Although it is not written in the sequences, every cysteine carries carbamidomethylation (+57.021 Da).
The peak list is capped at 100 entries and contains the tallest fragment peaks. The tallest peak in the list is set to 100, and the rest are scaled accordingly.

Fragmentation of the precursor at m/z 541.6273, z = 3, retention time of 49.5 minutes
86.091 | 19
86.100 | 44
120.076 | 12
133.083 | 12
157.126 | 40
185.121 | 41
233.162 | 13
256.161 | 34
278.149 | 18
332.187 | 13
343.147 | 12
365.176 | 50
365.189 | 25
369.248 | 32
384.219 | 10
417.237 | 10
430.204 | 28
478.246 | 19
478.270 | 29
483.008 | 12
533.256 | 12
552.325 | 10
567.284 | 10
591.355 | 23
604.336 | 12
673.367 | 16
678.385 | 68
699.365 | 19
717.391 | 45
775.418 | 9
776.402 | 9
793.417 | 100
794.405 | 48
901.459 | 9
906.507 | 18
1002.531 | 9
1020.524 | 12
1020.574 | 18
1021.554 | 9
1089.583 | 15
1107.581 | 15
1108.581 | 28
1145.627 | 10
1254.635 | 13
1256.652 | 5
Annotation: 278.149 is y2 +MK, 365.189 is y3 +S, 478.270 is y4 +L, 591.355 is y5 +L, 678.385 is y6 +S, 793.417 is y7 +D, 906.507 is y8 +L, 1020.524 is y10 +GG, 1107.581 is y11 +S, 1254.635 is y12 +F, 256.161 is b3 +ALA, 369.248 is b4 +L, 717.391 is b8, 1145.627 is b12, 1002.531 is y10-H2O
Best match: ALALFSGGLDSLLSMK - almost certain
Mods: none; Molecular formula: C73H123N17O22S; Precursor error: -9.1 ppm; Matched intensity: 44%; Bond coverage: 11 of 15; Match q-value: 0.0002; Neutral mass: 1621.860 Da

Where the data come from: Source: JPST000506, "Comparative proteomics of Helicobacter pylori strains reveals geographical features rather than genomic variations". The study profiles the whole proteomes of 7 Helicobacter pylori strains by LC-MS/MS. It searches the data against a non-redundant tryptic peptide database built from 52 sequenced H. pylori genomes, so that strains without a sequenced genome can also be analysed. Strains are clustered by proteome profile and compared with genome-based clustering, and phosphorylation sites are identified. The sample: organism: Helicobacter pylori. Protein cleavage by trypsin.